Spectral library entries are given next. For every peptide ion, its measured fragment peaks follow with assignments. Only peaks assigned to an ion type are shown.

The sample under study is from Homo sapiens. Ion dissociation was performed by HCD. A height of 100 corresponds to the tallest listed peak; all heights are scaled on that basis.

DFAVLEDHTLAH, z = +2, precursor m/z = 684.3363
110.072	21 <imm. H>
120.082	14 <imm. F>
143.119	5 <int AV-CO>
156.078	33 <y1>
171.114	4 <int AV>
209.105	4 <y2-H2O>
219.114	4 <int FA>
227.115	9 <y2>
235.109	100 <a2>
239.115	5 <int HT>
253.095	4 <int DH>
263.104	96 <b2>
316.131	3 <b3-H2O>
334.142	73 <b3>
336.132	5 <int DHT-H2O>
340.199	5 <y3>
354.144	3 <int DHT>
423.239	8 <y4-H2O>
433.212	9 <b4>
441.248	7 <y4>
467.226	4 <int DHTL>
468.235	4 <y8++>
483.186	3 <int EDHT>
495.224	2 <int LEDH>
560.298	5 <y5-H2O>
578.311	8 <y5>
675.325	3 <prec-H2O++>
693.337	9 <y6>
804.372	6 <y7-H2O>
822.377	8 <y7>
917.459	6 <y8-H2O>
935.464	19 <y8>
1034.530	5 <y9>
1105.563	3 <y10>
1123.554	2 <b10-H2O>
Match probability: 99%

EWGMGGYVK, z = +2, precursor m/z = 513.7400
129.103	8 <y1-H2O>
130.086	9 <y1-NH3>
136.076	10 <imm. Y>
147.113	16 <y1>
159.092	6 <imm. W>
161.074	5 <int GM-CO>
189.070	3 <int GM>
228.171	3 <y2-H2O>
246.182	18 <y2>
278.114	17 <int GGY>
288.134	20 <a2>
298.118	30 <b2-H2O>
355.139	29 <b3-H2O>
377.182	5 <int GGYV>
409.245	5 <y3>
440.705	7 <y8-NH3++>
466.266	10 <y4>
523.288	82 <y5>
600.225	6 <b6-H2O>
654.329	17 <y6>
711.350	100 <y7>
897.426	3 <y8>
Match probability: 99%